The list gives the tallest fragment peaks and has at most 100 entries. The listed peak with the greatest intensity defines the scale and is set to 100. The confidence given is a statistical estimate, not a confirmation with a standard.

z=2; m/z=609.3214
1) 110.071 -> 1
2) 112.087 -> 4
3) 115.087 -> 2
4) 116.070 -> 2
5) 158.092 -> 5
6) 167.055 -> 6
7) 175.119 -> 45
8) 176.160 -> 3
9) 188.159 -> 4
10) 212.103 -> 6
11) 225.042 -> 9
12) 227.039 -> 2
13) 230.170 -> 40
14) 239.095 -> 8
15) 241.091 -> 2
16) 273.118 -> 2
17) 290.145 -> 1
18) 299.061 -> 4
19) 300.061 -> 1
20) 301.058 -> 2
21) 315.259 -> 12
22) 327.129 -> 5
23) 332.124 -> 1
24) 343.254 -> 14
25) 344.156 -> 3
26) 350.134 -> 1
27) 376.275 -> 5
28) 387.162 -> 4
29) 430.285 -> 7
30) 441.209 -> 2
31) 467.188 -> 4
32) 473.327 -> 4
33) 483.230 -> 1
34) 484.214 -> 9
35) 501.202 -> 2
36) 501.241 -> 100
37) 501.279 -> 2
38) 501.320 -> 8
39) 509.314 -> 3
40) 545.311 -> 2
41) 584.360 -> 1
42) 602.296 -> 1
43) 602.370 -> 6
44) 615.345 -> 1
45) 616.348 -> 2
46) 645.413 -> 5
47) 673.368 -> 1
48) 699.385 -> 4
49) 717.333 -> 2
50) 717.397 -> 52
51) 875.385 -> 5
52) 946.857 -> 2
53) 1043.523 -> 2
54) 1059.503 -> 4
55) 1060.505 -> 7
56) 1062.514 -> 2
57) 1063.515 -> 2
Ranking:
  (+229.16)-ISATDPNDR (prob. 0.99)
Chemical formula: C47[13C]4H85N14[15N]O19
Intensity explained: 78%
Cleavages seen: 7 of 8
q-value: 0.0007
Protein match: Protein kinase domain-containing protein (CHLRE_13g575300v5, A0A2K3D029)
Position in protein: 49-57
Observed mass: 1216.628 Da
Peak labels: 501.241 is y4; 717.397 is b5; 175.119 is y1; 230.170 is tag ion; 343.254 is b1; 315.259 is a1; 484.214 is y4-NH3; 501.320 is b3; 430.285 is b2; 602.370 is b4; 212.103 is int PN; 875.385 is y8; 158.092 is y1-NH3; 327.129 is int DPN; 473.327 is a3; 112.087 is imm R-NH3; 699.385 is b5-H2O; 387.162 is y3-NH3; 273.118 is y2-NH3; 1043.523 is b8; 290.145 is y2; 483.230 is y4-H2O; 584.360 is b4-H2O

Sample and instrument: The sample derives from Chlamydomonas reinhardtii. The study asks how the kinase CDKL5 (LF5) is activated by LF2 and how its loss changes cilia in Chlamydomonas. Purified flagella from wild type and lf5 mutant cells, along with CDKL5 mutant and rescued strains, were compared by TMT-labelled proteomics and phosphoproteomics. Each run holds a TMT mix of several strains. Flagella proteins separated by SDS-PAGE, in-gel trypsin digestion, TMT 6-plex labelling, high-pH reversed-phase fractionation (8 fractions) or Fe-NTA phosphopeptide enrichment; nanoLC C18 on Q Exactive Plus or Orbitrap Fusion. Sample conditions: method: TMT 6-plex, Q Exactive Plus. Proteolytic enzyme: trypsin. The fragments were produced by HCD.